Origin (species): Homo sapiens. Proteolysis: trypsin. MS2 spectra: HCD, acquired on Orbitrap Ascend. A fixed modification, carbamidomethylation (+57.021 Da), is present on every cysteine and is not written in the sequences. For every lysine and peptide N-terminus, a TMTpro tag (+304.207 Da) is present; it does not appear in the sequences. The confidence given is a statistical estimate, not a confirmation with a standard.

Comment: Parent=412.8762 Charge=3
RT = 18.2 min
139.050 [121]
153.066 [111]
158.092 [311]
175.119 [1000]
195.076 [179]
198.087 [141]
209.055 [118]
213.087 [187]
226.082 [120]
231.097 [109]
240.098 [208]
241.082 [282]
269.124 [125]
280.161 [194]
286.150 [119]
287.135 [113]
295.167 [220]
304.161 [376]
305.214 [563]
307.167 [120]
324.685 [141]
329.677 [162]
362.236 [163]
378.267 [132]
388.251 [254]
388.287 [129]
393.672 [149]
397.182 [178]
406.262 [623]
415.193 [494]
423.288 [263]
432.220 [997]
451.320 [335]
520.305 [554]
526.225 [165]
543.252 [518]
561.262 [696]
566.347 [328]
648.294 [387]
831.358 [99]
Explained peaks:
y1 +R: 175.119
y2 +E: 304.161
y3 +Q: 432.220
y4 +E: 561.262
y5 +S: 648.294
y7 +NS[Dehydrated]: 831.358
b1 +T: 406.262
b2 +N: 520.305
y1-NH3: 158.092
y2-H2O: 286.150
y2-NH3: 287.135
y3-NH3: 415.193
y4-H2O: 543.252
a1: 378.267
cleaved tag: 305.214
Leading candidate: TNS[Dehydrated]SEQER 90%
Modifications: dehydration on S3
Cleavages seen: 7 of 7
Species: Homo sapiens
Neutral mass: 1235.607 Da